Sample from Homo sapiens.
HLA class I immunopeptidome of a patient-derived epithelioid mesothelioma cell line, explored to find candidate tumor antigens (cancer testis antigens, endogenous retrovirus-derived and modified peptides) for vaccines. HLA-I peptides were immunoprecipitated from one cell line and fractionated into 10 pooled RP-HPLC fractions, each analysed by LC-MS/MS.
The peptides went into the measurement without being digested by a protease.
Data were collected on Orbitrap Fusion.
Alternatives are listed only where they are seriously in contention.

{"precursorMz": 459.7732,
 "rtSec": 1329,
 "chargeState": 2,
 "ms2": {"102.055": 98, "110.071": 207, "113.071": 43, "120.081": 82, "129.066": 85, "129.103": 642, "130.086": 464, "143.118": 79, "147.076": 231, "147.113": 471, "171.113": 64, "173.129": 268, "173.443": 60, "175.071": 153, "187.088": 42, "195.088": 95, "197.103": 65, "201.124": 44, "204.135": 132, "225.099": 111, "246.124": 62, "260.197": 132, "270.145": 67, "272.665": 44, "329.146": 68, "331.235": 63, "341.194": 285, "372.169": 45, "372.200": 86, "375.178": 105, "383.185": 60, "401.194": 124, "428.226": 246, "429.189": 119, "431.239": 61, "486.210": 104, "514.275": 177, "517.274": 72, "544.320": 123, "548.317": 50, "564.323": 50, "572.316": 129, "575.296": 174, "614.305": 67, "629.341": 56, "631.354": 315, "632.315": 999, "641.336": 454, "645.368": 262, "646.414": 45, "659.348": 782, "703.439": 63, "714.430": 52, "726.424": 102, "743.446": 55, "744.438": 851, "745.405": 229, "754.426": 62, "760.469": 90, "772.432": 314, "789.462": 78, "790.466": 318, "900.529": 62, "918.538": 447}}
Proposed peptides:
#1 GTGRSLSLK | firm
Mods: none; Molecular formula: C38H71N13O13; Share of listed intensity explained: 47%; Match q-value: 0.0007; Protein: RNA cytidine acetyltransferase (NAT10, Q9H0A0); Stretches of unproven order: G1-T2, G3-R4, S5-L6
Peaks accounted for:
- 129.10: y1-H2O+
- 130.09: y1-NH3+
- 147.11: y1+
- 260.20: y2+
- 372.20: b4+
- 544.32: a6+
- 572.32: b6+
- 631.35: a7+
- 641.34: b7-H2O+
- 659.35: b7+
- 743.45: y7-NH3+
- 744.44: a8+
- 754.43: b8-H2O+
- 760.47: y7+
- 772.43: b8+
- 918.54: p+